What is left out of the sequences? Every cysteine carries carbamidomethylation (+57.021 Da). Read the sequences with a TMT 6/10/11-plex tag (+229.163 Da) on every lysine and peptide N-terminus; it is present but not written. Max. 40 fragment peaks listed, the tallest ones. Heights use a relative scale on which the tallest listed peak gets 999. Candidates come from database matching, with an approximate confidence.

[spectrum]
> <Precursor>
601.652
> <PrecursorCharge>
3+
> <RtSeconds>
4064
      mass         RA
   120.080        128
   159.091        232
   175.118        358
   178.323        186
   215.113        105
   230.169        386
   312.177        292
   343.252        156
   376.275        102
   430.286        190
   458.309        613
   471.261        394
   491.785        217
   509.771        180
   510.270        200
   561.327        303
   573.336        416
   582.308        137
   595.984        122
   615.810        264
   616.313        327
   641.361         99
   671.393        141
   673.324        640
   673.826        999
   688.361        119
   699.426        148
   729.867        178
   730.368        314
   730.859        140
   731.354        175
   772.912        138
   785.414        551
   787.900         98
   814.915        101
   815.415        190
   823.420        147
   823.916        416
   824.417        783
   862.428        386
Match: LSMWDRPDDLIGR
Reliability: confident
Chemical formula: C76[13C]4H128N21[15N]O23S
Explained intensity: 69%
Backbone bonds with an ion: 10 of 12
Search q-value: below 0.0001
Protein: Transcription elongation regulator 1 (TCERG1, O14776)
Residues: 553-565
Neutral mass: 1801.934 Da
Residues the ladder does not order: W4-D5, I11-G12
Identified fragments:
y1 175.118
y4 458.309
y5 573.336
y6 688.361
y7 785.414
y8^2+ 471.261
b1 343.252
b2 430.286
b3 561.327
b5 862.428
b6^2+ 509.771
b8^2+ 615.810
b9^2+ 673.324
b10^2+ 729.867
b12^2+ 814.915
y2-NH3 215.113
imm W 159.091
whole tag 230.169
b6^2+ M+1 510.270
b8^2+ M+1 616.313
b9^2+ M+1 673.826
b10^2+ M+1 730.368
b12^2+ M+1 815.415

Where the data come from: The origin of the sample is Homo sapiens. Conditions of this sample: material: cultured cells. The digesting enzyme was trypsin. Data were collected with HCD fragmentation on Orbitrap Fusion Lumos.